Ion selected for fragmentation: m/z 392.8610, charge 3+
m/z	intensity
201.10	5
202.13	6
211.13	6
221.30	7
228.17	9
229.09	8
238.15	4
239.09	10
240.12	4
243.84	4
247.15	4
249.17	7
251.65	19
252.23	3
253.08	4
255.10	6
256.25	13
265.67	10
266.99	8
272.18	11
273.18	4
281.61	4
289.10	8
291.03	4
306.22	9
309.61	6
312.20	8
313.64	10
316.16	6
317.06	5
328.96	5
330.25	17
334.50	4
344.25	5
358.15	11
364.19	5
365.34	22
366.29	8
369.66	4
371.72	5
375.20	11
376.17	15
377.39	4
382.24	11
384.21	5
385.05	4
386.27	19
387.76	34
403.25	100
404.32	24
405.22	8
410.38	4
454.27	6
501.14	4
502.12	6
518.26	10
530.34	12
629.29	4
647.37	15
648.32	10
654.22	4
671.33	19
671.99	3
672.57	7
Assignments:
306.22  y2
403.25  y3
518.26  y4
647.37  y5
256.25  b2
530.34  b4
265.67  b4²⁺
330.25  b5²⁺
387.76  b6²⁺
386.27  y3-NH3
375.20  b3-H2O
228.17  a2
365.34  a3
404.32  y3 isotope
Best candidate: RVHHEDPMR, probability 99%
PTMs: none
Molecular formula: C48H77N19O14S
Theoretical neutral mass: 1175.5618 Da
Mass error: -0.5 ppm
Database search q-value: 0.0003
Protein's organism: Arabidopsis thaliana

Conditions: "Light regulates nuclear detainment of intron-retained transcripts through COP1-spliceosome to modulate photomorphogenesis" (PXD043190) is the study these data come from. The sample material stems from Arabidopsis thaliana. The sample: genotype: DCS5 overexpression (YFP tag); treatment: immunoprecipitation bait DCS5 (YFP tag). Enzymatic digestion was performed using trypsin. Instrument = Orbitrap Fusion; fragmentation = HCD. Expect fragment mass errors of up to 0.5 m/z.